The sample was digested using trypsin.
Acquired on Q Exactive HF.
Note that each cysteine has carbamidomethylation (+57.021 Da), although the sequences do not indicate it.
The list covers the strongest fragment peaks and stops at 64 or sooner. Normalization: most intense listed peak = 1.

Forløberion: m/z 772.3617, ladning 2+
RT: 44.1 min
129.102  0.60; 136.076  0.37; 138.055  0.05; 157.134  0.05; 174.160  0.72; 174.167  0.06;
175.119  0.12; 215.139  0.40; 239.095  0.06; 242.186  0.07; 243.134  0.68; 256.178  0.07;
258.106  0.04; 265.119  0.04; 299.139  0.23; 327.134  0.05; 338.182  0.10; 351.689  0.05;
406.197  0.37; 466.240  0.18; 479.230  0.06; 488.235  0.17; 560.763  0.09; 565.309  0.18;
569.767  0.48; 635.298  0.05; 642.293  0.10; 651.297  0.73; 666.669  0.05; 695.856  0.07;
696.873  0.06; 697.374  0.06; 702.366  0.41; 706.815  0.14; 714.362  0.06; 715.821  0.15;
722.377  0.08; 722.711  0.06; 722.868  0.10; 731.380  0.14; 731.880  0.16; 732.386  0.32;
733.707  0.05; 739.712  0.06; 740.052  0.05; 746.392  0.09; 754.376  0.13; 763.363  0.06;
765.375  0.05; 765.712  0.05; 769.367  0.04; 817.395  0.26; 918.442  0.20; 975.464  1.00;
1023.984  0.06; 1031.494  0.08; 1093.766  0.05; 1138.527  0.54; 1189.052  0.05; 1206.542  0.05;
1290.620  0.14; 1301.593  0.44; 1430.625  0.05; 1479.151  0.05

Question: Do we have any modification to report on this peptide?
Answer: Modifications to report: none.

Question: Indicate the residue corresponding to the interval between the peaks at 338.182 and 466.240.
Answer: The residue matching the gap of 128.058 is glutamine (Q), residue mass 128.059.

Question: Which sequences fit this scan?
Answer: LEYYGTDHVQYR (confidence 99%)

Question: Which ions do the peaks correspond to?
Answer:
ion	m/z
imm Y	136.076
y1	175.119
a2	215.139
b2	243.134
internal YY-CO	299.139
internal YY	327.134
y2	338.182
b3	406.197
y3	466.240
y8-H2O++	479.230
y8++	488.235
y9-H2O++	560.763
y4	565.309
y9++	569.767
y10-H2O++	642.293
y10++	651.297
y5	702.366
y11-H2O++	706.815
y11++	715.821
precursor-H2O++	763.363
y6	817.395
y7	918.442
y8	975.464
y9	1138.527
b10	1206.542
y10	1301.593
y11	1430.625

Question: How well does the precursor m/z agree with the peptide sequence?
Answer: theoretical_mz=772.3624; error=-0.9 ppm.

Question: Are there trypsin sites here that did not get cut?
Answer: The peptide contains none.